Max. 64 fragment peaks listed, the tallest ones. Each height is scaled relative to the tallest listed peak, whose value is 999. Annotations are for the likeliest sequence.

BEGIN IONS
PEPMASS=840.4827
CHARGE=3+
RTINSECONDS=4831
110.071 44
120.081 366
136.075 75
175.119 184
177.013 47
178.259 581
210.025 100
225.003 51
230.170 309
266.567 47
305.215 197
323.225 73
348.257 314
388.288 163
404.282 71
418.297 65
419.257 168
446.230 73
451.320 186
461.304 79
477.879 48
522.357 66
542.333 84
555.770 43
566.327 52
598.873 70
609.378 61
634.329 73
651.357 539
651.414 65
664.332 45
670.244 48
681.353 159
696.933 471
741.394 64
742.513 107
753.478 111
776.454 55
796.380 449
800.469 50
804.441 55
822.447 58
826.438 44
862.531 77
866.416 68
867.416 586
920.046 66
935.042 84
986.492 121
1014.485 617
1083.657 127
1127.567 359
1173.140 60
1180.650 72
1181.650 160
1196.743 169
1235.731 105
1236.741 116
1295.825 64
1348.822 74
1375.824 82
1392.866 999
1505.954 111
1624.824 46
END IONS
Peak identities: 175.119 y1+; 651.357 y5+; 1083.657 y6+; 542.333 y6++; 1196.743 y7+; 598.873 y7++; 1392.866 y9+; 696.933 y9++; 1505.954 y10+; 753.478 y10++; 862.531 y12++; 920.046 y13++; 419.257 b1+; 566.327 b2+; 681.353 b3+; 796.380 b4+; 867.416 b5+; 1014.485 b6+; 1127.567 b7+; 935.042 b11++; 634.329 y5-NH3+; 664.332 b3-NH3+; 986.492 a6+; 742.513 int(PVLK[TMTpro]); 110.071 immonium H; 120.081 immonium F; 305.215 tag ion
Top candidate: [TMTpro]-NFDDAFLPVLK[TMTpro]PHLER, probability 0.99
Formula: C105[13C]14H185N25[15N]4O30
Error: +2.8 ppm
Bond coverage: 11 of 15
Protein match: Proteasome activator complex subunit 4 (Psme4, Q5SSW2)

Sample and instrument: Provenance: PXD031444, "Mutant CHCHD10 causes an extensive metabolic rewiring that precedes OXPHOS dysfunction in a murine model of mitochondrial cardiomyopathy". The sample originates from Mus musculus. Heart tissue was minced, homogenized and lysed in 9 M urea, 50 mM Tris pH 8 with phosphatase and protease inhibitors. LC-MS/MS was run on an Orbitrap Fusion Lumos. Conditions of this sample: material: heart. The digestion used trypsin. Instrument: Orbitrap Fusion Lumos; fragmentation: HCD.